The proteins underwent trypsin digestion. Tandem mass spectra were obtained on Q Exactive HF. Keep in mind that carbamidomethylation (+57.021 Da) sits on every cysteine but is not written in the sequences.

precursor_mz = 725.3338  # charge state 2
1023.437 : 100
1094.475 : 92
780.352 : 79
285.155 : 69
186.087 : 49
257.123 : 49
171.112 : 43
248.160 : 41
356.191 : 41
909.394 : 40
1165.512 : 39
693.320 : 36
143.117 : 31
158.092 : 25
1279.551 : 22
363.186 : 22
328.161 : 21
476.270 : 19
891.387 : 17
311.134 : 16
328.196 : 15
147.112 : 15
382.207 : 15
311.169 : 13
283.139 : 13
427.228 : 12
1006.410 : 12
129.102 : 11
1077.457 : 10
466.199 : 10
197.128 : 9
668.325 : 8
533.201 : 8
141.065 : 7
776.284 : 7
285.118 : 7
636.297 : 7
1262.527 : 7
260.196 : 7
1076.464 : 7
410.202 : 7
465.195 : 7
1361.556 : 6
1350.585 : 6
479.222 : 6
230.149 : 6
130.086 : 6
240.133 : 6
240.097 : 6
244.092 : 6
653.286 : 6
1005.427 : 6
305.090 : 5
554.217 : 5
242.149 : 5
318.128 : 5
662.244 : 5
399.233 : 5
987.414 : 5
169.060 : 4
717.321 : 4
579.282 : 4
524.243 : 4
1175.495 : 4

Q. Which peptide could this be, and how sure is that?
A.
1) VANAANESGCLDTK	very strong

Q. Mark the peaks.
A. 1023.437 -> y9, 1094.475 -> y10, 780.352 -> y7, 285.155 -> b3, 186.087 -> internal-AN, 257.123 -> internal-ANA, 171.112 -> b2, 248.160 -> y2, 356.191 -> b4, 909.394 -> y8, 1165.512 -> y11, 693.320 -> y6, 143.117 -> a2, 158.092 -> internal-AN-CO, 1279.551 -> y12, 363.186 -> y3, 328.161 -> internal-ANAA, 476.270 -> y4, 891.387 -> y8-H2O, 328.196 -> a4, 147.112 -> y1, 427.228 -> b5, 1006.410 -> y9-NH3, 129.102 -> y1-H2O, 1077.457 -> y10-NH3, 636.297 -> y5, 1262.527 -> y12-NH3, 1076.464 -> y10-H2O, 410.202 -> b5-NH3, 1350.585 -> y13, 230.149 -> y2-H2O, 130.086 -> y1-NH3, 244.092 -> internal-NE, 653.286 -> b7-NH3, 1005.427 -> y9-H2O, 305.090 -> internal-SGC, 399.233 -> a5, 524.243 -> b6-NH3

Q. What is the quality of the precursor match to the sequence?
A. -2.4 ppm, based on a calculated m/z of 725.3356.

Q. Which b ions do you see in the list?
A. b2, b3, b4 and b5.

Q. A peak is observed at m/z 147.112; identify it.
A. The signal at m/z 147.112 is annotated y1: the last residue (K), charge 1+.

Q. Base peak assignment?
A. The peak at m/z 1023.437 belongs to y9, i.e. the last 9 residues (NESGCLDTK), charge 1+.